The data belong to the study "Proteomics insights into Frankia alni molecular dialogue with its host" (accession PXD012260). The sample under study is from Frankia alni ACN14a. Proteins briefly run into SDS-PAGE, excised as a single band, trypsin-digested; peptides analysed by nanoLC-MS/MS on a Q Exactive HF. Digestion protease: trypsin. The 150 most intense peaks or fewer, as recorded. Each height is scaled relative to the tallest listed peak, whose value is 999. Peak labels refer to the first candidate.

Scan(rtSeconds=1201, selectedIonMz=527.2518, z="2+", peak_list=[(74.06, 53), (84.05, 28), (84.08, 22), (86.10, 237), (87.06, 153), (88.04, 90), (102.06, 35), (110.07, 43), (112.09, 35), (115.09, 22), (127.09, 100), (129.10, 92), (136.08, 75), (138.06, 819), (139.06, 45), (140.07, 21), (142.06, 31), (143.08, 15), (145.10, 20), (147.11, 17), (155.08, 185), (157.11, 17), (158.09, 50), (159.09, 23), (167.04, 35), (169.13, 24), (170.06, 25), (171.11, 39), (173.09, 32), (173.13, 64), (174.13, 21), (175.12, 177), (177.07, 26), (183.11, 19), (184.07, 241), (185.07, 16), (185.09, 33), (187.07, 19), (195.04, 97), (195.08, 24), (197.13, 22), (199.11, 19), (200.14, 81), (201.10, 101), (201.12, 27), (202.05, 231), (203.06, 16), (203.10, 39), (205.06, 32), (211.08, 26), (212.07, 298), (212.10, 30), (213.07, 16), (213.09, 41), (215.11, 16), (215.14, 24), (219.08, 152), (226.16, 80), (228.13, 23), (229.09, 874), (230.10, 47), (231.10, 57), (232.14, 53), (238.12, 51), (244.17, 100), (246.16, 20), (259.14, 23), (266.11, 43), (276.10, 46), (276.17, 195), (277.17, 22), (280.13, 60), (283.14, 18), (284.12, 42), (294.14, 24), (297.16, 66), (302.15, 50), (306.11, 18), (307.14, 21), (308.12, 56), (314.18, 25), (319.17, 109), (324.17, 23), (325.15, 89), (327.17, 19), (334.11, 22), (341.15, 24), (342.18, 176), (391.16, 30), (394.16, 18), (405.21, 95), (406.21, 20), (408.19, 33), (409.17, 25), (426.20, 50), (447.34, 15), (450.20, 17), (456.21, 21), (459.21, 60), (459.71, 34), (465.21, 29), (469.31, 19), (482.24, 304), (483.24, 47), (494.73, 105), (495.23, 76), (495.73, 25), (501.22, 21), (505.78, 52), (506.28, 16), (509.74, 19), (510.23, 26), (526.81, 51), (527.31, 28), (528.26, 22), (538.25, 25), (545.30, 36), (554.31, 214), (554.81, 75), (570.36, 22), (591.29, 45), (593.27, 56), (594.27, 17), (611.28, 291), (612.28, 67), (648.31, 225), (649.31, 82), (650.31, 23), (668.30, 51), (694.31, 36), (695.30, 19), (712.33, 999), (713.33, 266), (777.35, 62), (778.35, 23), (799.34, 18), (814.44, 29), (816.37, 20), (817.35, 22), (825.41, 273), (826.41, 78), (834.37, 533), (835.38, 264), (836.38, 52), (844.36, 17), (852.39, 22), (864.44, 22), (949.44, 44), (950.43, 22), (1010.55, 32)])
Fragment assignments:
175.12  y1 +R
232.14  y2 +G
319.17  y3 +S
482.24  y4 +Y
611.28  y5 +E
712.33  y6 +T
825.41  y7 +I
229.09  b2 +NN
342.18  b3 +I
157.11  y1-H2O
158.09  y1-NH3
215.11  y2-NH3
302.15  y3-NH3
465.21  y4-NH3
593.27  y5-H2O
694.31  y6-H2O
695.30  y6-NH3
211.08  b2-H2O
212.07  b2-NH3
324.17  b3-H2O
325.15  b3-NH3
426.20  b4-NH3
87.06  a1
201.10  a2
314.18  a3
197.13  int(IT-H2O)
200.14  int(NI-CO)
203.10  int(TE-CO)
213.09  int(TE-H2O)
215.14  int(IT)
228.13  int(NI)
231.10  int(TE)
308.12  int(YSG)
394.16  int(TEY)
74.06  immonium T
84.05  immonium E-H2O
86.10  immonium L/I
102.06  immonium E
112.09  immonium R-NH3
136.08  immonium Y
213.07  b2-NH3 isotope
230.10  b2 isotope
483.24  y4 isotope
594.27  y5-H2O isotope
612.28  y5 isotope
713.33  y6 isotope
826.41  y7 isotope
Possible peptides:
1) NNITEYSGR, probability 99%
Mods: none; Formula: C43H68N14O17; Monoisotopic mass: 1052.4887 Da; Precursor mass error: +0.3 ppm; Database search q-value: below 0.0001; Protein match: Dihydrolipoyl dehydrogenase (lpd, Q0RJR2); Location: 90-98; Stretches of unproven order: none
Probable second peptide in the scan: AM(ox)GEGWETR [z=2] - b2 219.08, b3 276.10, y2 276.17, y3 405.21, y4 591.29, y5 648.31, y6 777.35, y7 834.37